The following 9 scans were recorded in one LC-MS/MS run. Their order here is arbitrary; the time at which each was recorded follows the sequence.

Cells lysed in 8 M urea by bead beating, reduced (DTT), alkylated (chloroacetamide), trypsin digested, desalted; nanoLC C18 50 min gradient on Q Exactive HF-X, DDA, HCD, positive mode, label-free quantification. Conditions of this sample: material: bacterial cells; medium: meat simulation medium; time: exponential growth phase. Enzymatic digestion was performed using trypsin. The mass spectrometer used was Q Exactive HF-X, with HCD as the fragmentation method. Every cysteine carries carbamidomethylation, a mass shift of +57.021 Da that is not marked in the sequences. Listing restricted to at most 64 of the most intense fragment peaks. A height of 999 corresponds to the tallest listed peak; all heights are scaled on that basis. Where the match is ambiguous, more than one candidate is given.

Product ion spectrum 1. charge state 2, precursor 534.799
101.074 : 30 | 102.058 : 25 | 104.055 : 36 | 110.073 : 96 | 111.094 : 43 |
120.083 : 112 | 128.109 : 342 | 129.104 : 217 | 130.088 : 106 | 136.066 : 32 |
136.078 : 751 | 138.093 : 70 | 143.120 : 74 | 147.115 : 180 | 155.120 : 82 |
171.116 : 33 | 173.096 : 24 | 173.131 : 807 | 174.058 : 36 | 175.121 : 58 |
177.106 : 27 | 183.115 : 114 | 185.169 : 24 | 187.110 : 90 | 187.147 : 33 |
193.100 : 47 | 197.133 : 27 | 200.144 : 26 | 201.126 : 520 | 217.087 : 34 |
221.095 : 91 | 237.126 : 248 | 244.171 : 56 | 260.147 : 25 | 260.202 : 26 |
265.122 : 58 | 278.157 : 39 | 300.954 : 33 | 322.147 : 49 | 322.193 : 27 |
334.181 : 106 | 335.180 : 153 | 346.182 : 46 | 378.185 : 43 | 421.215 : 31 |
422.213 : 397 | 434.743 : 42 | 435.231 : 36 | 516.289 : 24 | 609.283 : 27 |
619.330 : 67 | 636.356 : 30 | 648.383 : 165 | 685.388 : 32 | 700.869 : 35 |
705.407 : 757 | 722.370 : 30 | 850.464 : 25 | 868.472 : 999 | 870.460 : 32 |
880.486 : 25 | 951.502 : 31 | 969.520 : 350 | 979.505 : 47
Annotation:
y1 +K 147.115
y2 +M 278.157
y3 +G 335.180
y4 +S 422.213
y6 +LI 648.383
y7 +G 705.407
y8 +Y 868.472
y8(2+) 434.743
y9 +T 969.520
b2 +VT 201.126
b4 +YG 421.215
y1-H2O 129.104
y1-NH3 130.088
y2-H2O 260.147
y8-H2O 850.464
y9-H2O 951.502
b2-H2O 183.115
b3-H2O 346.182
b5-H2O 516.289
a2 173.131
int(GL-CO) 143.120
int(GL) 171.116
int(YG-CO) 193.100
int(YG) 221.095
int(TY-CO) 237.126
int(TY) 265.122
int(TYG) 322.147
int(YGL) 334.181
int(TYGL) 435.231
immonium M 104.055
immonium Y 136.078
Sequence: VTYGLISGMK (near certain)
RT (min): 46.5

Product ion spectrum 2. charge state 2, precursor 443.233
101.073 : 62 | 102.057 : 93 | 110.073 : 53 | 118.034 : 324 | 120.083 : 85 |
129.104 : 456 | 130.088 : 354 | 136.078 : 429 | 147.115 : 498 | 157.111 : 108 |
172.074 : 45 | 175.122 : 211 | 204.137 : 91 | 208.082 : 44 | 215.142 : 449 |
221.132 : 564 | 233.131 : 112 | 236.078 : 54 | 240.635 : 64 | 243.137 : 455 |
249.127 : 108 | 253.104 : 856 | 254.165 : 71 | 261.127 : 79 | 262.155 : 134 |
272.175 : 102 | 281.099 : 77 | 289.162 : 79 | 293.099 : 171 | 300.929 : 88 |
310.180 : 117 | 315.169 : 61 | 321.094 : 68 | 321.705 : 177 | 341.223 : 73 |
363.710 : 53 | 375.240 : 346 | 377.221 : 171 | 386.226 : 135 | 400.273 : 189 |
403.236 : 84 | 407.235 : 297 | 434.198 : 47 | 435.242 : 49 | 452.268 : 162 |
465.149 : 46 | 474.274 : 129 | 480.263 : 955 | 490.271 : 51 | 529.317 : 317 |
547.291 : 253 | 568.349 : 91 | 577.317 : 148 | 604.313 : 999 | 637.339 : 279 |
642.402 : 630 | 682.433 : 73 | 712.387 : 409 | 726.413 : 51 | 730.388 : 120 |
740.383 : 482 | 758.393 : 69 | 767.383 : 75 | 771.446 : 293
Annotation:
y1 +K 147.115
y2 +G 204.137
y4 +AQ 403.236
y5 +A 474.274
y6 +Y 637.339
b2 +TF 249.127
y1-H2O 129.104
y1-NH3 130.088
y3-NH3 315.169
y7-NH3 767.383
a2 221.132
immonium Q 101.073
immonium F 120.083
immonium Y 136.078
Sequence: TFYAAQGK (near certain)
RT (min): 29.0

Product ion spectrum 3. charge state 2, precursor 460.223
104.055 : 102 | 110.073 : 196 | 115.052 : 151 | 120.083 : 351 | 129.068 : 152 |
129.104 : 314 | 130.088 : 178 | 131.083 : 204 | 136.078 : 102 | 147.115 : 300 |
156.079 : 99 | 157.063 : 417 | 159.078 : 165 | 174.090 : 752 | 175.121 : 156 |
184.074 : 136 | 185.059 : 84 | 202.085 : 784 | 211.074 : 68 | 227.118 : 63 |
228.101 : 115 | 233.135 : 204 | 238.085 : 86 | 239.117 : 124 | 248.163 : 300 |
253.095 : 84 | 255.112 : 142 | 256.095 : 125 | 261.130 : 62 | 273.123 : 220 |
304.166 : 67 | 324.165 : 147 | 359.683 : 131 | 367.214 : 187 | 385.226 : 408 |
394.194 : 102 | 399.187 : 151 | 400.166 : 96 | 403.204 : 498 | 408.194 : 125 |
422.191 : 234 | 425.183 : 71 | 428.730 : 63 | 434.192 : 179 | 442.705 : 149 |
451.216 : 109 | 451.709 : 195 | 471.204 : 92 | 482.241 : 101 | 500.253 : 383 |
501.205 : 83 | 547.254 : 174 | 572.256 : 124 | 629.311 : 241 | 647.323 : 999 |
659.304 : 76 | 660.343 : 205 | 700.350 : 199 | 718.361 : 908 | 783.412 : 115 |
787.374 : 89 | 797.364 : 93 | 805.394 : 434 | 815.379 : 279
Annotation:
y1 +K 147.115
y2 +T 248.163
y3 +H 385.226
y4 +D 500.253
y5 +F 647.323
y5(2+) 324.165
y6 +A 718.361
y6(2+) 359.683
y7 +S 805.394
y7(2+) 403.204
b2 +NS 202.085
b3 +A 273.123
y1-H2O 129.104
y1-NH3 130.088
y3-H2O 367.214
y4-H2O 482.241
y5-H2O 629.311
y6-H2O 700.350
y7-H2O(2+) 394.194
b2-H2O 184.074
b2-NH3 185.059
b3-H2O 255.112
b3-NH3 256.095
a2 174.090
parent-H2O(2+) 451.216
parent-NH3(2+) 451.709
int(SA-CO) 131.083
int(SA) 159.078
int(HT) 239.117
int(DH) 253.095
int(FDH) 400.166
int(AFDH) 471.204
immonium H 110.073
immonium F 120.083
Sequence: NSAFDHTK (near certain)
RT (min): 29.7

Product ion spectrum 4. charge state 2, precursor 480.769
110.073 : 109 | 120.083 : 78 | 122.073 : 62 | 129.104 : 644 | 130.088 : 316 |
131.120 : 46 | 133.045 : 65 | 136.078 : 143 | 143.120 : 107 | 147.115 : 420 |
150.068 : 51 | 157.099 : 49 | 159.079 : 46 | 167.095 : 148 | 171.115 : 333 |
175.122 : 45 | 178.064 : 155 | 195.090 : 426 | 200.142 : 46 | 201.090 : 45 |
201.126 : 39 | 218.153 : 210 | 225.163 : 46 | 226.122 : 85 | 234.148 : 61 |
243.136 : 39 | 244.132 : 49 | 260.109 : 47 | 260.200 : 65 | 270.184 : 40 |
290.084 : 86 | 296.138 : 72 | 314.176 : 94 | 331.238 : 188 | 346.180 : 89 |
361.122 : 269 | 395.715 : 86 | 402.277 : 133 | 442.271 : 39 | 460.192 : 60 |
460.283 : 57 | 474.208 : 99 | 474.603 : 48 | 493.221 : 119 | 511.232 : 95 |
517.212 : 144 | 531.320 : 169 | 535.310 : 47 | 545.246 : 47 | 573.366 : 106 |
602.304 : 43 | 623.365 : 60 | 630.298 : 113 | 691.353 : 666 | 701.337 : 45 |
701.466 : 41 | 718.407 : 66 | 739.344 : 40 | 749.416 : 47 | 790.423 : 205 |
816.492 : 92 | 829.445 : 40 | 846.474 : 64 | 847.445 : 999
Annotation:
y1 +K 147.115
y2 +A 218.153
y3 +I 331.238
y4 +A 402.277
y5 +E 531.320
y6 +C 691.353
y6(2+) 346.180
y7 +V 790.423
y7(2+) 395.715
y8 +G 847.445
b2 +IG 171.115
b3 +V 270.184
b6 +CEA 630.298
y1-H2O 129.104
y1-NH3 130.088
y2-H2O 200.142
y2-NH3 201.126
a2 143.120
a6 602.304
int(GV) 157.099
int(EA) 201.090
int(VC) 260.109
int(CE) 290.084
int(EAI) 314.176
int(CEA) 361.122
int(VCEA) 460.192
int(CEAI) 474.208
immonium C(cam) 133.045
Sequence: IGVCEAIAK (near certain)
RT (min): 39.5

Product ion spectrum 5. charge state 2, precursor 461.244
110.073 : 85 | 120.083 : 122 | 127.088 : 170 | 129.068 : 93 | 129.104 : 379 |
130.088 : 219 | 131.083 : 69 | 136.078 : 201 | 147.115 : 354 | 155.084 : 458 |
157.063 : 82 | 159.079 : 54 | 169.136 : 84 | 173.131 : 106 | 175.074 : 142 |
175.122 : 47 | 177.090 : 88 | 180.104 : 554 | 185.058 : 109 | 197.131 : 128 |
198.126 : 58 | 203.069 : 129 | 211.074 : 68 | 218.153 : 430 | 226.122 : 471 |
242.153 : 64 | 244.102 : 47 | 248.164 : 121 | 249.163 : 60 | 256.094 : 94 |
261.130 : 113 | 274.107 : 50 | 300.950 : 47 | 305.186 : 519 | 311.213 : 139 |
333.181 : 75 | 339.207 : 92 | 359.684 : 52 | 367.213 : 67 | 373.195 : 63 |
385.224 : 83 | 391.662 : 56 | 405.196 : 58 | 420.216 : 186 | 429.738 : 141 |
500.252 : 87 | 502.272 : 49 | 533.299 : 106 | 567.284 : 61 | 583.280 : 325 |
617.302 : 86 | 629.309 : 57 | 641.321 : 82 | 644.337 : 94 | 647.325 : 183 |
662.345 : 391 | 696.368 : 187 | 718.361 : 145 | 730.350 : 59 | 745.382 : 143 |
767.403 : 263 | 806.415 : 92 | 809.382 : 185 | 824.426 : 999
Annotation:
y1 +K 147.115
y2 +T 248.164
y3 +G 305.186
y4 +D 420.216
y5 +Y 583.280
y6 +L 696.368
y7 +A 767.403
y8 +G 824.426
b2 +PG 155.084
b3 +A 226.122
b4 +L 339.207
b5 +Y 502.272
b6 +D 617.302
y1-H2O 129.104
y1-NH3 130.088
y8-H2O 806.415
a2 127.088
a3 198.126
a4 311.213
int(GA) 129.068
int(GT-CO) 131.083
int(GT) 159.079
int(GAL) 242.153
int(DGT-H2O) 256.094
int(DGT) 274.107
immonium Y 136.078
Sequence: PGALYDGTK (near certain)
RT (min): 30.3

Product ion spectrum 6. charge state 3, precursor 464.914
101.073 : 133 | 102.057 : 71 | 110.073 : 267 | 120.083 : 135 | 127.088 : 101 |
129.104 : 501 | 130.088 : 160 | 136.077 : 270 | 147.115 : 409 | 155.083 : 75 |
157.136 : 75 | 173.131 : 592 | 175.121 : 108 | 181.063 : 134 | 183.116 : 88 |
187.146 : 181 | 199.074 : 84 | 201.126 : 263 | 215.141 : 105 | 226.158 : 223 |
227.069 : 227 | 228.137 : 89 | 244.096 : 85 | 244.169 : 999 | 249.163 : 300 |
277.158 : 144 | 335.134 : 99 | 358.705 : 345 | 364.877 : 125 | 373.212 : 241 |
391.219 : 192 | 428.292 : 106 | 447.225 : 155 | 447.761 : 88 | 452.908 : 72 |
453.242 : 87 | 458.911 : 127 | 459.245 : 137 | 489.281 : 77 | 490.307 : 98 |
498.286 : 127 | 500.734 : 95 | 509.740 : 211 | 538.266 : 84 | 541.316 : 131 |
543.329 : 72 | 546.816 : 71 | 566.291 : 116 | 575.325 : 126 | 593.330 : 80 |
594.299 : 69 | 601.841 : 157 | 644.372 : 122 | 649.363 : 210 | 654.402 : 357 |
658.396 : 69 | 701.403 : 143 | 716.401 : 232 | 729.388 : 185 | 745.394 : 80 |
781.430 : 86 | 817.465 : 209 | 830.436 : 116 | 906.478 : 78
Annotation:
y1 +K 147.115
y2 +P 244.169
y4 +AI 428.292
y6 +TN(+0.98) 644.372
y7 +H 781.430
y7(2+) 391.219
y8(2+) +L 447.761
y9(2+) +T 498.286
y10(2+) +P 546.816
y10(3+) 364.877
y11(2+) +G 575.325
b2 +QD 244.096
y1-H2O 129.104
y1-NH3 130.088
y2-H2O 226.158
y9-H2O(2+) 489.281
b2-NH3 227.069
b6-H2O 594.299
b10-H2O(2+) 509.740
a1 101.073
parent-H2O(3+) 458.911
immonium H 110.073
parent-H2O(3+) 13C 459.245
Sequence: QDGPTLHTN(+0.98)AIPK (near certain)
RT (min): 35.7

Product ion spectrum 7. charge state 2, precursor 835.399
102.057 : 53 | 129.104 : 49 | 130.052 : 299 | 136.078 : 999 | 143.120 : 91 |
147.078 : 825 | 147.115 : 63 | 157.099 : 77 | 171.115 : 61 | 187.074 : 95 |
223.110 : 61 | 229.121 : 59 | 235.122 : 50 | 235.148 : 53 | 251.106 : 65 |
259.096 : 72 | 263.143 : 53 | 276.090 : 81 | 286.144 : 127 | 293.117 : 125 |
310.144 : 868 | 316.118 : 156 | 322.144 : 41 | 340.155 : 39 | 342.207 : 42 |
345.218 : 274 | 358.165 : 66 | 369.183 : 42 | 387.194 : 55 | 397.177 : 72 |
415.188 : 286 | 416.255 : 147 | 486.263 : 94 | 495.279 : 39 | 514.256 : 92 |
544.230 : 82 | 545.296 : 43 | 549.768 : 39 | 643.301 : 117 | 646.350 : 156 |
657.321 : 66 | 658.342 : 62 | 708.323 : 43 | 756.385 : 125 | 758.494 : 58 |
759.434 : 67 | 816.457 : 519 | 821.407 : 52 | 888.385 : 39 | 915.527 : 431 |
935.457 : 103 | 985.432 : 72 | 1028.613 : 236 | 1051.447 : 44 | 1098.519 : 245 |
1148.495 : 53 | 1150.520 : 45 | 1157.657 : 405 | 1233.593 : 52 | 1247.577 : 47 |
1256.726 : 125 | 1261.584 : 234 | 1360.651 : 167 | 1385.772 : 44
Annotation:
y1 +Q 147.078
y2 +Y 310.144
b4 495.279
b5 +Y 658.342
b6 +Y 821.407
b7 +N 935.457
b8 +Y 1098.519
b8(2+) 549.768
b9 +Y 1261.584
b10 +V 1360.651
y1-NH3 130.052
y2-NH3 293.117
a9 1233.593
int(PH) 235.122
int(YV-CO) 235.148
int(YV) 263.143
int(PHFYY) 708.323
immonium Y 136.078
Sequence: IPHFYYNYYVYQ (near certain)
RT (min): 53.1

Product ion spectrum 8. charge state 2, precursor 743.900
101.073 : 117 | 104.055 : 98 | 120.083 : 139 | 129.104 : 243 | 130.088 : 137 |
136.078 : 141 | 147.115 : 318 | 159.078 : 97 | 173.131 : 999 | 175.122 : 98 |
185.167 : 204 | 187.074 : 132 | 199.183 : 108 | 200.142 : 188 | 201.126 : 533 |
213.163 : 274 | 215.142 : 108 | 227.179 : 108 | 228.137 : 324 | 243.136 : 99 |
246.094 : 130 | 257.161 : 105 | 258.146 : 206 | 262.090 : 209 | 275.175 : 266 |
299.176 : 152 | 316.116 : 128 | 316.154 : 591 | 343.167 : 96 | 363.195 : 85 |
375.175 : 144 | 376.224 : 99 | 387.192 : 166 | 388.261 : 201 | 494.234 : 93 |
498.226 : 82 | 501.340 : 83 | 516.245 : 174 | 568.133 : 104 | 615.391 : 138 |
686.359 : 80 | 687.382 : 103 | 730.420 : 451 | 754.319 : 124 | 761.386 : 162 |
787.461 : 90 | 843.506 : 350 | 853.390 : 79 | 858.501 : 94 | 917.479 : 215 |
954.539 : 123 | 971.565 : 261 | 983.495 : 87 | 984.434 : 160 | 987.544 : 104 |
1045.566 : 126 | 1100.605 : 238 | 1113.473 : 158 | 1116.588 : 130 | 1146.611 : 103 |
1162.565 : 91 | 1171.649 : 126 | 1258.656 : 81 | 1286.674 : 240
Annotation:
y1 +K 147.115
y2 +Q 275.175
y3 +I 388.261
y5 +NL 615.391
y6 +D 730.420
y7 +I 843.506
y8 +Q 971.565
y9 +E 1100.605
y10 +A 1171.649
y11 +D 1286.674
b2 +SL 201.126
b3 +D 316.154
b4 +A 387.192
y1-H2O 129.104
y1-NH3 130.088
y2-NH3 258.146
y8-NH3 954.539
b5-H2O 498.226
a2 173.131
int(DA-CO) 159.078
int(DA) 187.074
int(LI-CO) 199.183
int(NL-CO) 200.142
int(LI) 227.179
int(NL) 228.137
int(DAE) 316.116
int(IDN) 343.167
immonium Q 101.073
Sequence: SLDAEQIDNLIQK (near certain)
RT (min): 51.7

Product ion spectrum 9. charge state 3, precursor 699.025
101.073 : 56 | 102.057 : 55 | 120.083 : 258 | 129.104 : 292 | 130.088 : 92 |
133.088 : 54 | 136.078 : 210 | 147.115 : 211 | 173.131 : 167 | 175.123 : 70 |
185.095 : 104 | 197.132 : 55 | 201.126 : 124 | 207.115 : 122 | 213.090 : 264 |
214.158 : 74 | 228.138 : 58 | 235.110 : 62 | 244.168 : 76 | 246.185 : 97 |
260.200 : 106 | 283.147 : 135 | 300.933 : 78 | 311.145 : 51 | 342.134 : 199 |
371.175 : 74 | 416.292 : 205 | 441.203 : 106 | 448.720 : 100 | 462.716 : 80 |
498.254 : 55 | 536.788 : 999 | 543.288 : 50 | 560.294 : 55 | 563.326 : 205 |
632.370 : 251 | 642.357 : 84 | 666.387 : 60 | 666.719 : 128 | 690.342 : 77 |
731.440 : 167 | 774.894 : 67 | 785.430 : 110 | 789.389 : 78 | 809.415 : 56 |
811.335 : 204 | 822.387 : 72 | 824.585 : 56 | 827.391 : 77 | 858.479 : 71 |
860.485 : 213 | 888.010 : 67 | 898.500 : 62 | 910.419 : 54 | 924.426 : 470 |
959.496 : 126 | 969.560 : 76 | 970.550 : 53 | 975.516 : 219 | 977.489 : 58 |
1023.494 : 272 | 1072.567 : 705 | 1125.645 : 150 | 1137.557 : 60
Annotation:
y1 +K 147.115
y2 +V 246.185
y4 +GI 416.292
y6 +TN(+0.98) 632.370
y7 +V 731.440
y8 +E 860.485
y9 +D 975.516
y10 +P 1072.567
y10(2+) 536.788
b2 +SF 235.110
b7 811.335
b8 +L 924.426
b8(2+) 462.716
b9 +V 1023.494
y1-H2O 129.104
y1-NH3 130.088
b9-CH4SO 959.496
a2 207.115
int(VT-CO) 173.131
int(PD-CO) 185.095
int(VP) 197.132
int(VT) 201.126
int(PD) 213.090
int(PDE) 342.134
int(VPDE) 441.203
immonium E 102.057
immonium F 120.083
Sequence: SFM(+15.99)DKGELVPDEVTN(+0.98)GIVK (near certain)
RT (min): 49.7